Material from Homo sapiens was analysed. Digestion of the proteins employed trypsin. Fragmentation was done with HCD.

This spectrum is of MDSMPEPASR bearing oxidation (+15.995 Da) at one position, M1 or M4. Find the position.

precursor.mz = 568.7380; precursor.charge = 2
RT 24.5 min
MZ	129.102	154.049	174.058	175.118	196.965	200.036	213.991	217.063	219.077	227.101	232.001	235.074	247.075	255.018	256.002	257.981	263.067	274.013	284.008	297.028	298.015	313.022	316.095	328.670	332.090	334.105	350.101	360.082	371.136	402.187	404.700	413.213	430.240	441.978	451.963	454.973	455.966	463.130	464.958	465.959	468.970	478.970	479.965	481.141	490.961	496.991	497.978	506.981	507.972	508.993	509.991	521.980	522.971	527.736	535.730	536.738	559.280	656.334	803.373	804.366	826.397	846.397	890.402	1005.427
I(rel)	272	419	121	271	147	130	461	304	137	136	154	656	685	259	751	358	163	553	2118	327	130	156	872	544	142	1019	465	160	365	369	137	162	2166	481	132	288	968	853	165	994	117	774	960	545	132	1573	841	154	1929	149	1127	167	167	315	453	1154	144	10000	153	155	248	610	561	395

MDSM(ox)PEPASR, modified at M4. M4 accounts for b2 at 247.075, b3 at 334.105 and y8 at 890.402, which M1 cannot do.

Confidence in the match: 99%
Peak assignments: 656.334 [y6] | 430.240 [y4] | 536.738 [parent-CH4SO++] | 334.105 [b3] | 316.095 [b3-H2O] | 463.130 [b4-H2O] | 247.075 [b2] | 235.074 [SM(ox) internal] | 890.402 [y8] | 481.141 [b4] | 328.670 [y6++] | 350.101 [DSM(ox) internal] | 1005.427 [y9] | 402.187 [y7++] | 217.063 [SM(ox)-H2O internal] | 175.118 [y1] | 826.397 [y8-CH4SO] | 413.213 [y4-NH3] | 803.373 [y7] | 559.280 [y5] | 332.090 [DSM(ox)-H2O internal] | 219.077 [a2] | 227.101 [PE internal]